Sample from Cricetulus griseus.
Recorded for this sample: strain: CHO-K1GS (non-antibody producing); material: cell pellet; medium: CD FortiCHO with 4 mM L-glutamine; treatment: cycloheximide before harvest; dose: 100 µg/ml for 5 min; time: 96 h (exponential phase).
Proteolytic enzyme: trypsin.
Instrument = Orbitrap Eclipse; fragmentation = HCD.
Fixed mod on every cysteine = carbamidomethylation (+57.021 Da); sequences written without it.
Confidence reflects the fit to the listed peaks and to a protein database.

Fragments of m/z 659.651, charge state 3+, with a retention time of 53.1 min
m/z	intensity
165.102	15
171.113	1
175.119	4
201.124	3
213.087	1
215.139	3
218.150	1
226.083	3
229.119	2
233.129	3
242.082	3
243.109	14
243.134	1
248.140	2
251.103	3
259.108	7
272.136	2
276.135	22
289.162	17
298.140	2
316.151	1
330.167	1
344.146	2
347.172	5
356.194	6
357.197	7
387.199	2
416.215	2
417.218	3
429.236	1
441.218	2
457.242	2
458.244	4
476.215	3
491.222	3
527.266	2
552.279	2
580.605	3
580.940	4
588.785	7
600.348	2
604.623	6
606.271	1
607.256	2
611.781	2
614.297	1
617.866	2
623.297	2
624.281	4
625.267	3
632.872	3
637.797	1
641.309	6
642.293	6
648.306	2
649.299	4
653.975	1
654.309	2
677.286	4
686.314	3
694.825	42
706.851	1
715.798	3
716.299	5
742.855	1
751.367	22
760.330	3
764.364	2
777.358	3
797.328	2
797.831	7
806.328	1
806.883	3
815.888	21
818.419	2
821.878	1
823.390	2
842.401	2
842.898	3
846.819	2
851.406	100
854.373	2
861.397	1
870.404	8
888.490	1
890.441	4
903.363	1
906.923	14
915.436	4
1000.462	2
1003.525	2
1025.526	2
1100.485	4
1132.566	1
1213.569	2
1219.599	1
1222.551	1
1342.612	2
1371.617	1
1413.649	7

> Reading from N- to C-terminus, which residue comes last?
Arginine, i.e. R.

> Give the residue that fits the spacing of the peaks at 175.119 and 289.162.
Observed 114.043, residue mass 114.043, matched to asparagine (N).

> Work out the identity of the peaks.
175.119 is y(1), 213.087 is PD internal, 215.139 is LT internal, 243.134 is EI internal, 248.140 is a(2), 259.108 is b(2)-NH3, 272.136 is y(2)-NH3, 276.135 is b(2), 289.162 is y(2), 347.172 is b(3), 476.215 is b(4), 491.222 is y(4), 588.785 is y(10)++, 653.975 is parent-NH3+++, 654.309 is parent-NH3+++ isotope, 677.286 is y(6), 686.314 is y(12)-NH3++, 694.825 is y(12)++, 742.855 is y(13)-NH3++, 751.367 is y(13)++, 806.328 is y(7), 806.883 is y(14)-H2O++, 815.888 is y(14)++, 842.401 is y(15)-H2O++, 842.898 is y(15)-NH3++, 851.406 is y(15)++, 906.923 is y(16)-NH3++, 915.436 is y(16)++, 1371.617 is y(12)-NH3

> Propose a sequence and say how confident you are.
FQAEIPDRLTEGESDNR
Probability: 99%
Likely interfering peptide: VSELLQGMDQAK, charge 2, m/z 659.84; its peaks: 218.150 is y(2), 316.151 is b(3), 429.236 is b(4), 649.299 is y(6), 777.358 is y(7), 890.441 is y(8), 1003.525 is y(9), 1132.566 is y(10), 1219.599 is y(11)